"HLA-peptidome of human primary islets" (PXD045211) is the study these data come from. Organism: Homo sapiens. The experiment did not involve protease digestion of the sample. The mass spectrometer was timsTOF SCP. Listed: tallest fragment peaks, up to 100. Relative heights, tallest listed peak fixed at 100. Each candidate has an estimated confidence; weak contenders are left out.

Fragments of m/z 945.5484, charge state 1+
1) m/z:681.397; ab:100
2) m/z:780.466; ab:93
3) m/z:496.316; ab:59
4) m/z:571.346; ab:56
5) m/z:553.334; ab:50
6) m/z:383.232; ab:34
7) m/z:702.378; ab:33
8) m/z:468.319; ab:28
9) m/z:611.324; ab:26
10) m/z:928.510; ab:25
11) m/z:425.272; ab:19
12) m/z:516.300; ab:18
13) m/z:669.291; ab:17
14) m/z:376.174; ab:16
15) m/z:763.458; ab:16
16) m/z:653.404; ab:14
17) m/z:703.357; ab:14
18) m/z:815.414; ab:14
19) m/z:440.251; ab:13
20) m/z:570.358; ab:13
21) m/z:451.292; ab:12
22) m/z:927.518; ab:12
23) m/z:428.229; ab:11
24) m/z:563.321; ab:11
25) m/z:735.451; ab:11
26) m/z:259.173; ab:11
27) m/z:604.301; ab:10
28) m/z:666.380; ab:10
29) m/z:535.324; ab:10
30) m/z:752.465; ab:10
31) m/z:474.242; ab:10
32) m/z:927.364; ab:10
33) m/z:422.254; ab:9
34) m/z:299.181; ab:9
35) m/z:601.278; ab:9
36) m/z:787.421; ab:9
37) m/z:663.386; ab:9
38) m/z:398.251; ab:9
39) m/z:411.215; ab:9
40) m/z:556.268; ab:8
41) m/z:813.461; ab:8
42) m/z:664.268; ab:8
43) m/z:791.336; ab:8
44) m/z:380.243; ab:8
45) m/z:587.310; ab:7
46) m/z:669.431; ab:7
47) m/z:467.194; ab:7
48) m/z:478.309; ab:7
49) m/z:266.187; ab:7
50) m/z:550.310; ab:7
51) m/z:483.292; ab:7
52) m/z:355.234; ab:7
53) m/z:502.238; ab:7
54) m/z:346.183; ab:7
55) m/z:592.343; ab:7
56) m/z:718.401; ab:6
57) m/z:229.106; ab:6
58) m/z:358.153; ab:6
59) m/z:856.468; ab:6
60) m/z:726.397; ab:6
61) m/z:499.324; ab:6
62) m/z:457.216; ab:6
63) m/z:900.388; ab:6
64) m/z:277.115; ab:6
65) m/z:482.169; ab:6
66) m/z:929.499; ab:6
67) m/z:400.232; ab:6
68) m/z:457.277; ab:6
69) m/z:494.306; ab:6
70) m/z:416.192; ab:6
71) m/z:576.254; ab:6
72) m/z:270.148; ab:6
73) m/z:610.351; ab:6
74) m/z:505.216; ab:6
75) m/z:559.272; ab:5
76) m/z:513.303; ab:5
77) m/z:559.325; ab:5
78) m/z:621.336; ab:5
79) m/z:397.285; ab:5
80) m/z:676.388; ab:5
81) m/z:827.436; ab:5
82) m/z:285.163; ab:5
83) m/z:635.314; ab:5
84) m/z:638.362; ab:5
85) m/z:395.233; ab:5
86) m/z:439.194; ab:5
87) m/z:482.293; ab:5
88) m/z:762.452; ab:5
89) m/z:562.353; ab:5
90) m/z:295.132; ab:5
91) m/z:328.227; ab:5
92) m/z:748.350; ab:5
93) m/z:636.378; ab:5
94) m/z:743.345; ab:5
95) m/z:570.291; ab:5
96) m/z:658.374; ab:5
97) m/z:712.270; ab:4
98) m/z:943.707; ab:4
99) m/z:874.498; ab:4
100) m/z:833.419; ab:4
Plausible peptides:
1. APTLLGQVF, 0.99
Modifications: none | Chemical formula: C45H72N10O12 | Precursor mass error: +8.5 ppm | Intensity explained: 43% | Protein: Rho guanine nucleotide exchange factor 40 (ARHGEF40, Q8TER5) | Location: 25-33 | Taxon: Homo sapiens | Neutral mass: 944.541 Da
Annotated peaks:
* 563.321 = y5
* 874.498 = y8
* 270.148 = b3
* 383.232 = b4
* 496.316 = b5
* 553.334 = b6
* 681.397 = b7
* 780.466 = b8
* 478.309 = b5-18
* 535.324 = b6-18
* 663.386 = b7-18
* 762.452 = b8-18
* 355.234 = a4
* 468.319 = a5
* 653.404 = a7
* 752.465 = a8
* 928.510 = p-17
* 328.227 = internal-TLL
* 425.272 = internal-PTLL
* 482.293 = internal-PTLLG
* 610.351 = internal-PTLLGQ
* 929.499 = p-17+i
Another precursor seems to contribute: MPFPGATII (1+), giving b2 229.106, b3 376.174, y6 571.346, b6 601.278, b8 815.414